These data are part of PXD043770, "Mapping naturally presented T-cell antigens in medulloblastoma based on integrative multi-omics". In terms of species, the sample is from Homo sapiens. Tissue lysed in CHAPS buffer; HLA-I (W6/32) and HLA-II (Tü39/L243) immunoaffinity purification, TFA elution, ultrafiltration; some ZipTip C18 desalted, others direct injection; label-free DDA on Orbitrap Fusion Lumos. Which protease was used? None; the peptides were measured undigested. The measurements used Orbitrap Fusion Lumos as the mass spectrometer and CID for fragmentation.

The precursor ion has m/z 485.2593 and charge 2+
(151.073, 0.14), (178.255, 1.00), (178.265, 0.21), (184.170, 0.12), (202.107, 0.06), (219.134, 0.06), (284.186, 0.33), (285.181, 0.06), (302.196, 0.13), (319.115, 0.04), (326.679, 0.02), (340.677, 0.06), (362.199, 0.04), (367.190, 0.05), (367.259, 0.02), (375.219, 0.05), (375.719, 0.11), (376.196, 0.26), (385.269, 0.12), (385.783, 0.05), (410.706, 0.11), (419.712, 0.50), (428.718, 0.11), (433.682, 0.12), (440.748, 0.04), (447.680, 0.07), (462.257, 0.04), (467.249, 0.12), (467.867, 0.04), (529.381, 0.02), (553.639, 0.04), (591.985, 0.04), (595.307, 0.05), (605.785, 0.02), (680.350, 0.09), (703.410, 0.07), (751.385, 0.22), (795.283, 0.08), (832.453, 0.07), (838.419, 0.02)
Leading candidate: HERGSLASL
P(correct): 98%
Next best: none close
Chemical formula: C40H68N14O14 | Monoisotopic mass: 968.5039 Da | Error: +0.1 ppm | Bonds covered: 5 of 8 | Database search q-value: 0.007 | Protein's organism: Homo sapiens
Annotated peaks: 219.13: y2; 340.68: b6++; 367.19: b7-H2O++; 376.20: b7++; 410.71: b8-H2O++; 419.71: b8++; 680.35: b6; 703.41: y7; 751.39: b7; 832.45: y8; 838.42: b8